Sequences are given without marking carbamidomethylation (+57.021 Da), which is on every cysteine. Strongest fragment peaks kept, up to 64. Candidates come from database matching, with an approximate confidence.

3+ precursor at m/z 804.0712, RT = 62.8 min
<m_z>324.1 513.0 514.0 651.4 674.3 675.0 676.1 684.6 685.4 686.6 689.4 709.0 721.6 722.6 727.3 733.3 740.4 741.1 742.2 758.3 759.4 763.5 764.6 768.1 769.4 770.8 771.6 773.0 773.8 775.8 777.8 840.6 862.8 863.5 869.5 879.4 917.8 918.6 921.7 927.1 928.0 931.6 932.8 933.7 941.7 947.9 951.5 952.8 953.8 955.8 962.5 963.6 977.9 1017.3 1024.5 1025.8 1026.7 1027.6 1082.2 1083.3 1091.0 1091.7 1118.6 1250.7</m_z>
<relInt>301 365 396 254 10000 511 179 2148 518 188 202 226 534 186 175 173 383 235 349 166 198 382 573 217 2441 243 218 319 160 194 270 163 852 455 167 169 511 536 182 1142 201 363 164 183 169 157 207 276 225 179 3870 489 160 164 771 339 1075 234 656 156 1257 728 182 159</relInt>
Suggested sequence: TQEKAQLQ(deam)DLNDRFASFIER 0.60; alternatively TQEKAQLQDLN(deam)DRFASFIER 0.15; alternatively TQEKAQ(deam)LQDLNDRFASFIER 0.10
Matched peaks, taking the likeliest candidate: 651.4 (y5), 742.2 (y12++), 862.8 (y14++ +LQ(deam)), 927.1 (y15++ +Q), 962.5 (y16++ +A), 1026.7 (y17++ +K), 1091.0 (y18++ +E), 684.6 (y11++ or b12-H2O++)

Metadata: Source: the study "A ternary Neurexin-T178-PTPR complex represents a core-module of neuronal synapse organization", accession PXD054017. The study covers Mus musculus and Rattus norvegicus. The sample: material: brain membrane fraction; treatment: affinity purification with anti-GBRA1; method: Orbitrap Elite, CID top10. Peptides were generated by digestion with trypsin. Fragment m/z values are accurate only to about 0.5.